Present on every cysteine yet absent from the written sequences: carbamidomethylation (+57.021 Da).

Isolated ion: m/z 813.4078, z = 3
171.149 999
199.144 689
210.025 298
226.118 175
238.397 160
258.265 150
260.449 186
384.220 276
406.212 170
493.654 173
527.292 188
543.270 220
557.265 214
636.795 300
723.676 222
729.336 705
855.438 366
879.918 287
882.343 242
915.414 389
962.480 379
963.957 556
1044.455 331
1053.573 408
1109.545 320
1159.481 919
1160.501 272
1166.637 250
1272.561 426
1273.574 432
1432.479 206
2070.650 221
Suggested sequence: VVANKPASGTQIIDEWGEHQMK
Match probability: 99%
Also possible: n/a
Matched intensity: 71%; Bond coverage: 12 of 21; From protein: Phosphopentomutase (deoB, P63925); Taxon: Staphylococcus aureus
Peak assignments: a2 171.149, b2 199.144, b4 384.220, y3 406.212, b11++ 527.292, y4 543.270, y10++ 636.795, y6 729.336, b16++ 855.438, y15++ 879.918, y7 915.414, y17++ 963.957, y8 1044.455, b11 1053.573, y9 1159.481, b12 1166.637, y10 1272.561, y10 M+1 1273.574

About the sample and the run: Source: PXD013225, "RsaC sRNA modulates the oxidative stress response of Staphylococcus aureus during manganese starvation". The sample was sourced from Staphylococcus aureus. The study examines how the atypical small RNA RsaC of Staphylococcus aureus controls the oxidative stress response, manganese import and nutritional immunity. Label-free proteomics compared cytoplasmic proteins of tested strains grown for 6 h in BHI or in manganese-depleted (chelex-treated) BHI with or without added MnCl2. Sample conditions: material: cytoplasmic proteins; method: label-free nanoLC-MS/MS. Digest: trypsin.